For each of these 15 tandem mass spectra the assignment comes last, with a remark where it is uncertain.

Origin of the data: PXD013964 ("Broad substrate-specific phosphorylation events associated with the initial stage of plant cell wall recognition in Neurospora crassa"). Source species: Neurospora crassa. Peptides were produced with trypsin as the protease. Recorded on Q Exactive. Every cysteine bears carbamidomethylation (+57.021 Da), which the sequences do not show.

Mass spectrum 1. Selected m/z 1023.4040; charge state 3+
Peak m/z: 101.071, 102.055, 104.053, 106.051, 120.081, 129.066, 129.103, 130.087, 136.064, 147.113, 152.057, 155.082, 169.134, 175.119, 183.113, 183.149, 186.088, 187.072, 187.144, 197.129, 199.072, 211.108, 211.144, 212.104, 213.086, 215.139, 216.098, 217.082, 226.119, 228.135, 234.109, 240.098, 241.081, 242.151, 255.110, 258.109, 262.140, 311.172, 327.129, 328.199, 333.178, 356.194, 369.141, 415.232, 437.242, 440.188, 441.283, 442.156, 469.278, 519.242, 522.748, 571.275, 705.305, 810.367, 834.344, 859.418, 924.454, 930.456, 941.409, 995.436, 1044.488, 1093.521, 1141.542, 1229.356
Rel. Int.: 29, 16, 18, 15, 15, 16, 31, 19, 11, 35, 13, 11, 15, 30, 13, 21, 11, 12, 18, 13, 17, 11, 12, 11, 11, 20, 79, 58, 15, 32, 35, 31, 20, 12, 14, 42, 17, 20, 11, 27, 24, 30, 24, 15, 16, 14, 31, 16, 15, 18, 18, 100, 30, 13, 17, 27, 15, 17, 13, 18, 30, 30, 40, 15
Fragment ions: 102.055 is immonium E; 104.053 is immonium M; 129.103 is y1-H2O; 130.087 is y1-NH3; 147.113 is y1; 186.088 is GGA internal; 212.104 is PGG internal; 228.135 is b3; 240.098 is GEA-H2O internal; 242.151 is AGL internal; 258.109 is GEA internal; 262.140 is y2; 327.129 is PGGD internal; 328.199 is a5; 333.178 is y3; 356.194 is b5; 437.242 is PPLE internal; 441.283 is a6; 442.156 is PGGDD internal; 469.278 is b6; 519.242 is y5; 522.748 is y10++; 571.275 is y11++; 705.305 is y7; 834.344 is y8; 1044.488 is y10; 1141.542 is y11
Best match: LGGAGLPGGDDEEDS(+79.97)DDDMPPLEGEGEADK picked at isotope +1 (90%)

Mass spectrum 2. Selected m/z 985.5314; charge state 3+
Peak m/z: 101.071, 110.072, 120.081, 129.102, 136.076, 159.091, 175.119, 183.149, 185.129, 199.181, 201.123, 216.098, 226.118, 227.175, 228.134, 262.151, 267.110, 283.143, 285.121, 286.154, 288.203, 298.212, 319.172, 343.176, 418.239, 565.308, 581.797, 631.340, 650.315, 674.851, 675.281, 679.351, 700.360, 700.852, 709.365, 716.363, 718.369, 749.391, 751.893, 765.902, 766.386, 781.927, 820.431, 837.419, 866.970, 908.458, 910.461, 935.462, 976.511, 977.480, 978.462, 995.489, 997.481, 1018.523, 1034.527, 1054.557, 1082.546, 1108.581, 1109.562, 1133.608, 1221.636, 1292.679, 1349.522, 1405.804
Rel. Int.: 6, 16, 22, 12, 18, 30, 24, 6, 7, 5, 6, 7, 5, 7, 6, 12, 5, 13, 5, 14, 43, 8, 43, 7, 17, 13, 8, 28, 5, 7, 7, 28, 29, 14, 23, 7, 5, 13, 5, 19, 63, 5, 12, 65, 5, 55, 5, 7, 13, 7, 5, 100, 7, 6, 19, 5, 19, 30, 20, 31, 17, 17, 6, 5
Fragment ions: 101.071 is immonium Q; 110.072 is immonium H; 120.081 is immonium F; 159.091 is immonium W; 175.119 is y1; 185.129 is IA internal; 199.181 is LI-CO internal; 201.123 is SL internal; 216.098 is QS internal; 227.175 is LI internal; 228.134 is VQ internal; 262.151 is y2; 286.154 is b2; 298.212 is LIA internal; 319.172 is y3; 343.176 is b3; 418.239 is y4; 565.308 is y5; 631.340 is b12++; 674.851 is b13++; 679.351 is y6; 709.365 is b14-H2O++; 718.369 is b14++; 765.902 is b15-H2O++; 766.386 is y7; 837.419 is y8; 866.970 is b17++; 908.458 is y9; 935.462 is b9; 977.480 is y10-H2O; 978.462 is y10-NH3; 995.489 is y10; 1034.527 is b10; 1108.581 is y11; 1133.608 is b11; 1292.679 is y13
Best match: VWGVGIHADVVQSSLIALLSAASNFVGSR picked at isotope +1 (99%)

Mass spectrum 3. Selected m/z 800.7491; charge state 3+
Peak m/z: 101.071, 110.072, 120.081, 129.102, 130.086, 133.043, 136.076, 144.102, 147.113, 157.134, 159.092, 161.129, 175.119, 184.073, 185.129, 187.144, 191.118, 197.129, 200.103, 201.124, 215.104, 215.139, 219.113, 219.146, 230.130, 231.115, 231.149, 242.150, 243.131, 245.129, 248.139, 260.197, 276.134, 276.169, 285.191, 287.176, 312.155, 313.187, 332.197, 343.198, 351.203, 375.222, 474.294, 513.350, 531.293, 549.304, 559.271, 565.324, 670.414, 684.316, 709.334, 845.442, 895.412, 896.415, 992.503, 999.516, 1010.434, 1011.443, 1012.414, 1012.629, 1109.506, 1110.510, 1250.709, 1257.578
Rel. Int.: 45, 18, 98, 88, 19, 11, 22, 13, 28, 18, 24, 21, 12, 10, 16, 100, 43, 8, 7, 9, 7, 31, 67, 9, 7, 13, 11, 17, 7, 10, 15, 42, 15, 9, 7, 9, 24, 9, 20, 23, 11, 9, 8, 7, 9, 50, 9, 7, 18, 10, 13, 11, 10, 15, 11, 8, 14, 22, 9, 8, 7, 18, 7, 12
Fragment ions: nothing assigned
Best match: unassigned

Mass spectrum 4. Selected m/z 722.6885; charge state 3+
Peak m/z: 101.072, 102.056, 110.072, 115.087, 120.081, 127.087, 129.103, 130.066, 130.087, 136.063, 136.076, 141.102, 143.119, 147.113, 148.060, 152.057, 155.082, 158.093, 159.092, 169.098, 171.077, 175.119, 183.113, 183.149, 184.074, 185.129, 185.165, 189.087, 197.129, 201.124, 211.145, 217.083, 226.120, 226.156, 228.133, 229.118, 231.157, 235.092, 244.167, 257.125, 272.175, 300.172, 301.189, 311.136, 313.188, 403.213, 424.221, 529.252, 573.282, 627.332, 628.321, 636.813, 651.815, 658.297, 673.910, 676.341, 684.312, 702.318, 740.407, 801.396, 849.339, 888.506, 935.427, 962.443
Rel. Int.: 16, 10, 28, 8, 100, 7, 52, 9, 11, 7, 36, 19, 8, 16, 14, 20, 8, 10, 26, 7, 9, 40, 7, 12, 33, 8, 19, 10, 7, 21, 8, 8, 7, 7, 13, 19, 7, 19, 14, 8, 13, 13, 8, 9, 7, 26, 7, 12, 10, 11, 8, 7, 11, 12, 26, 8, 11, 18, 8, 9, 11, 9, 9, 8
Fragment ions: 101.072 is immonium Q; 102.056 is immonium E; 158.093 is y1-NH3; 159.092 is immonium W; 175.119 is y1; 272.175 is a2; 300.172 is b2; 403.213 is y3; 573.282 is y5-H3PO4; 627.332 is b5; 702.318 is y6-H3PO4; 740.407 is b6; 801.396 is y7-H3PO4
Best match: LWQQALLDLNAVETS(+79.97)PMR picked at isotope +1 (65%) / LWQQALLDLNAVET(+79.97)SPMR picked at isotope +1 (25%)

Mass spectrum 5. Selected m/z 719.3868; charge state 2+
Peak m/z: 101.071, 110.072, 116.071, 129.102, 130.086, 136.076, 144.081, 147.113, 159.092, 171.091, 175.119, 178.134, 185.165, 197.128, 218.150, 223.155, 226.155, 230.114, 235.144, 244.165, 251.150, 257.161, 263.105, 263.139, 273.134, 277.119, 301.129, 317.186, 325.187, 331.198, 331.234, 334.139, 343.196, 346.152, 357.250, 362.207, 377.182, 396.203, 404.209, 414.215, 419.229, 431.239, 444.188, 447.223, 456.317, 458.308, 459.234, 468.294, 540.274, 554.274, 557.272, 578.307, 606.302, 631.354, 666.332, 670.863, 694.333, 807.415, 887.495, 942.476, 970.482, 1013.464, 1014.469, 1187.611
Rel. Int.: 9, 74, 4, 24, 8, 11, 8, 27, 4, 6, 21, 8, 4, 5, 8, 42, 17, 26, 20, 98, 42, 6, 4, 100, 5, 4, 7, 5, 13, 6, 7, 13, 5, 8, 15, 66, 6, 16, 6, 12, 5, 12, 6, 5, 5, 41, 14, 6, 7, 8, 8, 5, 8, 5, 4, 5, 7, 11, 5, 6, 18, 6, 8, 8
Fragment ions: 110.072 is immonium H; 129.102 is y1-H2O; 130.086 is y1-NH3; 136.076 is immonium Y; 147.113 is y1; 218.150 is y2; 223.155 is a2; 251.150 is b2; 331.234 is y3; 396.203 is b3-H2O; 404.209 is b6++; 414.215 is b3; 444.188 is YHE(+14.02) internal; 468.294 is y4; 554.274 is b8++; 557.272 is LYHE(+14.02) internal; 631.354 is y5; 666.332 is a5; 694.333 is b5; 807.415 is b6; 887.495 is y7; 970.482 is b7; 1187.611 is y9
Best match: HLYHE(+14.02)LYHLAK (90%)

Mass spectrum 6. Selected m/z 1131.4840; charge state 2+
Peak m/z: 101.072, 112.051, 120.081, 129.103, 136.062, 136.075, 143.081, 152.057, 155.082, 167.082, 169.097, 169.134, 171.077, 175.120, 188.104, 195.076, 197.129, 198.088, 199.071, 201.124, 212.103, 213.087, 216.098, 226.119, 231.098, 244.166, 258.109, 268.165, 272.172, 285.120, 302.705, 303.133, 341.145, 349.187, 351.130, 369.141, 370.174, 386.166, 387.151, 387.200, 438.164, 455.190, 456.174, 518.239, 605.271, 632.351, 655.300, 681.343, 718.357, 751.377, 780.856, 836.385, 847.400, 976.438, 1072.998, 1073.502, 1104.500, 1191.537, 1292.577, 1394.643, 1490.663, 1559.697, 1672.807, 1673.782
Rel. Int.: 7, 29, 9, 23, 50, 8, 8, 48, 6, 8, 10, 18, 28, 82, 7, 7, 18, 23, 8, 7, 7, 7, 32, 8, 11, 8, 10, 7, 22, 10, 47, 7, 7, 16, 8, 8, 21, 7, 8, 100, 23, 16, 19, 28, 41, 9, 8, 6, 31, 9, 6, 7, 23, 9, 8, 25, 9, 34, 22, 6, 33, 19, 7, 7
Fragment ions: 101.072 is a1; 175.120 is y1; 188.104 is a2; 198.088 is b2-H2O; 199.071 is b2-NH3; 201.124 is SL internal; 213.087 is PD internal; 216.098 is b2; 258.109 is QE internal; 285.120 is b3-H2O; 303.133 is b3; 370.174 is y3-NH3; 386.166 is b4-H2O; 387.151 is b4-NH3; 387.200 is y3; 518.239 is y4; 605.271 is y5; 718.357 is y6; 847.400 is y7; 976.438 is y8; 1104.500 is y9; 1191.537 is y10; 1292.577 is y11; 1490.663 is y13; 1559.697 is y14-H3PO4; 1672.807 is y15-H3PO4
Best match: QSSTSLS(+79.97)PTTSQEELSMPDR picked at isotope +1 (98%)

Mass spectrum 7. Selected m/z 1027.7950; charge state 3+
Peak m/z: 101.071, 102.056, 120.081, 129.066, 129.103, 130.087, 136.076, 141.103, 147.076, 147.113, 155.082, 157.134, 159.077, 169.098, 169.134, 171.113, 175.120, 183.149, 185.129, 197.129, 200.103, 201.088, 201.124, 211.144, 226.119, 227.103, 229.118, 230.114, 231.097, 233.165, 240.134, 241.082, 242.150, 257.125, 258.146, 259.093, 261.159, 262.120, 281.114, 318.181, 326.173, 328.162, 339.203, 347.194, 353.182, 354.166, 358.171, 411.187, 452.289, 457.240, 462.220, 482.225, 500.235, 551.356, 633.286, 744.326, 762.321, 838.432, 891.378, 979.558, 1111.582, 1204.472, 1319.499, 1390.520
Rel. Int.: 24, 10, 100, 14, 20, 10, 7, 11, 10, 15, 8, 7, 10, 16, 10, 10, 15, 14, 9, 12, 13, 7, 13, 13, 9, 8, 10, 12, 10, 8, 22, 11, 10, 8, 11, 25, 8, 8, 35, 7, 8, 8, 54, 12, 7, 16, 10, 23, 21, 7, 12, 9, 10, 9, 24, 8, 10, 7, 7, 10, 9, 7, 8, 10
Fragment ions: 101.071 is immonium Q; 102.056 is a1; 129.103 is y1-H2O; 130.087 is y1-NH3; 147.113 is y1; 226.119 is GAP internal; 230.114 is TGA internal; 231.097 is a2; 241.082 is b2-H2O; 242.150 is LGA internal; 257.125 is GAQ internal; 258.146 is y2-H2O; 259.093 is b2; 328.162 is GAQA internal; 339.203 is PLQ internal; 347.194 is y3; 354.166 is b3-H2O; 358.171 is TGAQ internal; 411.187 is b4-H2O; 452.289 is PLQI internal; 462.220 is y4; 482.225 is b5-H2O; 500.235 is b5; 551.356 is PLQIV internal; 633.286 is y6; 744.326 is y7-H2O; 762.321 is y7; 838.432 is b8; 891.378 is y8; 1204.472 is y11-H3PO4; 1319.499 is y12-H3PO4; 1390.520 is y13-H3PO4
Best match: EELGAPLQIVTGAQALADDS(+79.97)EEEGNDAEK picked at isotope +2 (90%)

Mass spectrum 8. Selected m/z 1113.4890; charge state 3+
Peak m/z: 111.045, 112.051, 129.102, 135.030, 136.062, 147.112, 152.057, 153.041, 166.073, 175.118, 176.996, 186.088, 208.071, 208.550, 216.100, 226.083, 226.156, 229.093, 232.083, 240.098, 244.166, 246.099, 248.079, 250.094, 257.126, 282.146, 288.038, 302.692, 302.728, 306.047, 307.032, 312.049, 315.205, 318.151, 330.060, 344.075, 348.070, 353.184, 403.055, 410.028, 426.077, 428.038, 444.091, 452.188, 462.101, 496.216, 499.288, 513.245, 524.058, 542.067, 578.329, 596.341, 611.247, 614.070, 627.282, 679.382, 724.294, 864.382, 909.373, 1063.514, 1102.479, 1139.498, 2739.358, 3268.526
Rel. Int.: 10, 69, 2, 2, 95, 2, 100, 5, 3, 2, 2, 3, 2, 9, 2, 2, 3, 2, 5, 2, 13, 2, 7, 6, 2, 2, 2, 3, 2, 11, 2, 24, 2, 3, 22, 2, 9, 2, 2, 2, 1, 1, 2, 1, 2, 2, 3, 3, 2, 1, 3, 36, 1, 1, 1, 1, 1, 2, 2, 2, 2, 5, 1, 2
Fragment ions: 129.102 is y1-H2O; 147.112 is y1; 186.088 is b2; 226.156 is y2-H2O; 244.166 is y2; 315.205 is y3; 496.216 is b5-NH3; 499.288 is y5; 513.245 is b5; 578.329 is y6-H2O; 596.341 is y6; 627.282 is b6; 679.382 is y7-H3PO4; 724.294 is b7-NH3; 864.382 is y8; 909.373 is b9-NH3; 1139.498 is y11
Best match: ANNNVNNNAGNNSATQSQQQQSTSST(+79.97)PPSAPK picked at isotope +2 (70%) / ANNNVNNNAGNNSATQSQQQQSTSS(+79.97)TPPSAPK picked at isotope +2 (15%)

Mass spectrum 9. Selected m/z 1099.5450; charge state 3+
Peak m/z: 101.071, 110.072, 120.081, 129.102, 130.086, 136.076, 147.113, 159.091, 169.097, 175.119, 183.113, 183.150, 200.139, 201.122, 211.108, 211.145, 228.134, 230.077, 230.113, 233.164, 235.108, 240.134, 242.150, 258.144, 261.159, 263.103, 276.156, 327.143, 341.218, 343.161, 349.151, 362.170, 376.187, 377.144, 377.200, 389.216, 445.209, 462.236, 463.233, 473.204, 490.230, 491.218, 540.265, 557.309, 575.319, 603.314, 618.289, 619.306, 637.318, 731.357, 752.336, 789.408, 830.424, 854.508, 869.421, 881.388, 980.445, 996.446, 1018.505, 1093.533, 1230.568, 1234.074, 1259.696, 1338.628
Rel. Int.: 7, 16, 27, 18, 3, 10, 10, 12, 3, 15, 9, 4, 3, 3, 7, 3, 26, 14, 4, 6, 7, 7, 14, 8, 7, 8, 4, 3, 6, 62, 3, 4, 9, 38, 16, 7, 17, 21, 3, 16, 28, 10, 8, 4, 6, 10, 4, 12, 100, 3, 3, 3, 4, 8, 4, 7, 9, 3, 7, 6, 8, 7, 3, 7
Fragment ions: 101.071 is immonium Q; 110.072 is immonium H; 120.081 is immonium F; 129.102 is y1-H2O; 130.086 is y1-NH3; 136.076 is immonium Y; 147.113 is y1; 200.139 is a2; 211.108 is b2-NH3; 228.134 is b2; 230.077 is ND internal; 233.164 is FI-CO internal; 235.108 is DF-CO internal; 242.150 is IQ internal; 258.144 is y2-H2O; 261.159 is FI internal; 263.103 is DF internal; 276.156 is y2; 341.218 is IQV internal; 343.161 is b3; 362.170 is PYT internal; 376.187 is DFI internal; 377.144 is NDF internal; 377.200 is y3; 389.216 is FIQ internal; 462.236 is a4; 473.204 is b4-NH3; 490.230 is b4; 540.265 is y4; 575.319 is a5; 603.314 is b5; 619.306 is y5-H2O; 637.318 is y5; 752.336 is y6; 881.388 is y7; 980.445 is y8; 1018.505 is y18++; 1093.533 is y9; 1338.628 is y24-NH3++
Best match: INDFIQVSDVEGLEHGAQLHLVEDPYTEK picked at isotope +1 (90%) / INDFIQVSDVEGLEHGAQ(+0.98)LHLVEDPYTEK (5%)

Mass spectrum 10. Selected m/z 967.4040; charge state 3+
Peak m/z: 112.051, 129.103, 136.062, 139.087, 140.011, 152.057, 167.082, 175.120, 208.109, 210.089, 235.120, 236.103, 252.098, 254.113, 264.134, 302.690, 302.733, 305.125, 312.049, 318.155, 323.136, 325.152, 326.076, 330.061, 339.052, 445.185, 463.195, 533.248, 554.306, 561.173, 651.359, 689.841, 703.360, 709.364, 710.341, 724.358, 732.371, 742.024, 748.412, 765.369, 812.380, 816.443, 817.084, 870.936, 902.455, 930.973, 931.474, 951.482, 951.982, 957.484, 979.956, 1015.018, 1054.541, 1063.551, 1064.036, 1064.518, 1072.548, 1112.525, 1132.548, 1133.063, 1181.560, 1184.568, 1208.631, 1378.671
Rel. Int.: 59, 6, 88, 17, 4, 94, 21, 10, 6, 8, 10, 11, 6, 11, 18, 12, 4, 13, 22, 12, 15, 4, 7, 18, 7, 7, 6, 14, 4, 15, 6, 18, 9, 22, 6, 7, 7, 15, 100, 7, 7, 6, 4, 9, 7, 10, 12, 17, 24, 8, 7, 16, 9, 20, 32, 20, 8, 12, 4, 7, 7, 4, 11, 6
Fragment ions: 175.120 is y1; 325.152 is b4-H3PO4; 326.076 is b3; 554.306 is y6; 651.359 is y7; 748.412 is y8; 902.455 is y20-H3PO4++; 930.973 is y21-H3PO4++; 931.474 is y21-H3PO4++ isotope; 979.956 is y21++; 1015.018 is y23-H3PO4++; 1063.551 is y24-H3PO4++; 1112.525 is y24++
Best match: ASS(+79.97)PSS(+79.97)PPAGGSTGVSSARPSS(+79.97)PPPPGGAR (30%) / AS(+79.97)SPSS(+79.97)PPAGGSTGVSSARPSS(+79.97)PPPPGGAR (10%) / ASS(+79.97)PSS(+79.97)PPAGGSTGVSSARPS(+79.97)SPPPPGGAR (5%) / ASS(+79.97)PS(+79.97)SPPAGGSTGVSSARPSS(+79.97)PPPPGGAR (5%)

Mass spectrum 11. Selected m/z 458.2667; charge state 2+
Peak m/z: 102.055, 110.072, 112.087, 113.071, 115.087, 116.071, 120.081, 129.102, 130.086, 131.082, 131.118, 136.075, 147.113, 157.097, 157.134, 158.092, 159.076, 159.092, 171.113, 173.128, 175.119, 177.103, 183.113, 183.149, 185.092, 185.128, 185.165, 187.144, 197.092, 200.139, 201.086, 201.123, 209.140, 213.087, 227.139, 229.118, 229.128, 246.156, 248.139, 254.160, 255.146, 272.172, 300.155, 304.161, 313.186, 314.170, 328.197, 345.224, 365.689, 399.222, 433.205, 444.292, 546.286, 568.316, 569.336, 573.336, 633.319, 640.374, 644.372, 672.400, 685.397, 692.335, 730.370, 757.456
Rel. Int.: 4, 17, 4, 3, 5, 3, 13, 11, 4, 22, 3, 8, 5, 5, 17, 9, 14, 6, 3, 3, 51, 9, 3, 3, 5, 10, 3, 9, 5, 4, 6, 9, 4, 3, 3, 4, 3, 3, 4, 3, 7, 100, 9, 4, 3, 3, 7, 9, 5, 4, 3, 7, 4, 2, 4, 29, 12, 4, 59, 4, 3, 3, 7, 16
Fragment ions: nothing assigned
Best match: no reliable match

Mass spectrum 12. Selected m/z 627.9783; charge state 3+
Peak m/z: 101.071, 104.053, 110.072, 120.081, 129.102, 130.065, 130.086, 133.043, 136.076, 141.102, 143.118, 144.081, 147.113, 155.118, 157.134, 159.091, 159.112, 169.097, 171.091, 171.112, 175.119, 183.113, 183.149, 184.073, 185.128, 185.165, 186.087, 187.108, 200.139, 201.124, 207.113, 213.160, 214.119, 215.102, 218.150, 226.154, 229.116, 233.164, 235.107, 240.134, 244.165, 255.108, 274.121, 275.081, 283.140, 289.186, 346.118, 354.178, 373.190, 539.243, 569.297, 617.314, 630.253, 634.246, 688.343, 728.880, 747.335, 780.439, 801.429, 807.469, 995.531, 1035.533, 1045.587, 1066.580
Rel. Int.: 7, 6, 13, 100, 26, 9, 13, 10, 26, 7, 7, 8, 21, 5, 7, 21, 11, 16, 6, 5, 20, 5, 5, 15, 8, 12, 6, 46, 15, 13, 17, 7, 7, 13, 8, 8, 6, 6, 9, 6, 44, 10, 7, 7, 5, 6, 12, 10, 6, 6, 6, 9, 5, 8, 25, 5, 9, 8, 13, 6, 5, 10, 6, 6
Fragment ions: 120.081 is immonium F; 129.102 is y1-H2O; 130.086 is y1-NH3; 133.043 is immonium C(cam); 147.113 is y1; 157.134 is LA-CO internal; 159.112 is a2; 169.097 is b2-H2O; 185.128 is LA internal; 185.165 is LV-CO internal; 186.087 is AN internal; 187.108 is b2; 207.113 is SF-CO internal; 213.160 is LV internal; 226.154 is y2-H2O; 235.107 is SF internal; 240.134 is b3-H2O; 244.165 is y2; 274.121 is CL internal; 275.081 is NC internal; 346.118 is ANC internal; 373.190 is CLV internal; 617.314 is y5; 634.246 is b6; 688.343 is y6; 747.335 is b7; 801.429 is y7; 1035.533 is y9
Best match: VSASECLVSFLANCVPK picked at isotope +1 (99%)

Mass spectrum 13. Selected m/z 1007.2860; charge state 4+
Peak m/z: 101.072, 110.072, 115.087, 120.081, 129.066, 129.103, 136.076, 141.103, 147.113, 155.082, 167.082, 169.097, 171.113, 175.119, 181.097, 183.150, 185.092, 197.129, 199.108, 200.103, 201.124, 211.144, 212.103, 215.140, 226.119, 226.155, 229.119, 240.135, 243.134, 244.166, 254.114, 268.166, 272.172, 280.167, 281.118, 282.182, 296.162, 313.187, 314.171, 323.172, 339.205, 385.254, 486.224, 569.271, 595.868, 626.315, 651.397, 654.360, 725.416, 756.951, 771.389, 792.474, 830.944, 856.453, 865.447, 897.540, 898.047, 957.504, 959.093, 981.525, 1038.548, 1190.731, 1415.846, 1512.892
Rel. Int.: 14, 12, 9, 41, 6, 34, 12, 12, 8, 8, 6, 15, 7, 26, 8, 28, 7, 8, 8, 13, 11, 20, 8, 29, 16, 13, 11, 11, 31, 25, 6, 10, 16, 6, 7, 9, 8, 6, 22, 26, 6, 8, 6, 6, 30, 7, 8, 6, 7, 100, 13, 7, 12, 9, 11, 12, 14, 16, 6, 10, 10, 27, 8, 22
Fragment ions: 101.072 is immonium Q; 175.119 is y1; 215.140 is a2; 243.134 is b2; 268.166 is PLG internal; 282.182 is PLA internal; 296.162 is b3-H2O; 314.171 is b3; 323.172 is PPQ internal; 339.205 is QLP internal; 385.254 is y3; 486.224 is PTATD internal; 595.868 is y10++; 756.951 is y13++; 771.389 is b7; 792.474 is y14++; 897.540 is y16++; 898.047 is y16++ isotope; 981.525 is b9; 1038.548 is b10; 1190.731 is y10; 1415.846 is y12; 1512.892 is y13
Best match: LEAVKDDPLGPLGAST(+79.97)PTATDTPLAPPQPPLKEQLPLR picked at isotope +2 (35%) / LEAVKDDPLGPLGASTPTATDT(+79.97)PLAPPQPPLKEQLPLR picked at isotope +2 (25%) / LEAVKDDPLGPLGAS(+79.97)TPTATDTPLAPPQPPLKEQLPLR picked at isotope +2 (15%) / LEAVKDDPLGPLGASTPT(+79.97)ATDTPLAPPQPPLKEQLPLR picked at isotope +2 (5%)

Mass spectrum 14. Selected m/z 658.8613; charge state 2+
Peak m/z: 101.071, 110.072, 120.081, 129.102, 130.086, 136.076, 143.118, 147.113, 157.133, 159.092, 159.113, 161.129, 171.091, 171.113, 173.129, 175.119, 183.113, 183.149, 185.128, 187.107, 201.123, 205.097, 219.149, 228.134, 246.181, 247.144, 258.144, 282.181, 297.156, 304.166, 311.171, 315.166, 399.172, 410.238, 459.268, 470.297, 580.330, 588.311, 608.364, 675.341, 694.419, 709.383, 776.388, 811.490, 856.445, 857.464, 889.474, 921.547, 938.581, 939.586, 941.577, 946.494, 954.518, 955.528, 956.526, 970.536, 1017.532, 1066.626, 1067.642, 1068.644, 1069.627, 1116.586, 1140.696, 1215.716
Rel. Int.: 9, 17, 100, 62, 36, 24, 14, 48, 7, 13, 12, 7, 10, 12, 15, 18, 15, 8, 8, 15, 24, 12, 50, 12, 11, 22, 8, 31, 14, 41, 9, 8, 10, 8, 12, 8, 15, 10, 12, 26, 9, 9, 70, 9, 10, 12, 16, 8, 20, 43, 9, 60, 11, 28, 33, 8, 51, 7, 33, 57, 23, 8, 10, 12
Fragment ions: 173.129 is a2; 175.119 is y1; 183.113 is b2-H2O; 201.123 is b2; 228.134 is VAG internal; 258.144 is SVA internal; 282.181 is b3-H2O; 315.166 is SVAG internal; 410.238 is b5-H2O; 588.311 is y5; 675.341 is y6; 776.388 is y7; 889.474 is y8; 946.494 is y9; 1017.532 is y10
Best match: ISVAGITSE(+14.02)NVGR (75%) / ISVAGITSENVGR(+14.02) (5%)

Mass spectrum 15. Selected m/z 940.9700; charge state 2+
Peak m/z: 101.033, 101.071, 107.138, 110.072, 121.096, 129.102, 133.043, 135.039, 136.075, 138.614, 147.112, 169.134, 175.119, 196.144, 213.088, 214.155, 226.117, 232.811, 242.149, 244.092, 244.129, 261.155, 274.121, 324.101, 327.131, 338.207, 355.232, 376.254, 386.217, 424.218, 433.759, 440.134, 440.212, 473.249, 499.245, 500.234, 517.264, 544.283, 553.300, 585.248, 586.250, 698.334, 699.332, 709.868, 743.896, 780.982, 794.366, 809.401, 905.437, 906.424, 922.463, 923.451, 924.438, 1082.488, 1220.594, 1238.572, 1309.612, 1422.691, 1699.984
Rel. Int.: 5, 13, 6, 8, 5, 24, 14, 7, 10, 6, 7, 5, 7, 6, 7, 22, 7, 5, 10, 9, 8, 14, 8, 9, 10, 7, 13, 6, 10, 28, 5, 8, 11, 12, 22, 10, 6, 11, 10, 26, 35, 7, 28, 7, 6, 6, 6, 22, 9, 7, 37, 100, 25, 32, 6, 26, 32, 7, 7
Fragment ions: 101.071 is immonium Q; 110.072 is immonium H; 175.119 is y1; 242.149 is LAG internal; 386.217 is y3; 440.212 is b4-H2O; 473.249 is y4; 544.283 is y5; 553.300 is b5-H2O; 809.401 is y7; 906.424 is y8-H2O; 924.438 is y8; 1082.488 is y10; 1220.594 is y12-H2O; 1238.572 is y12; 1309.612 is y13; 1422.691 is y14
Best match: IDQTLAGVGTDQHASPNR picked at isotope +1 (99%)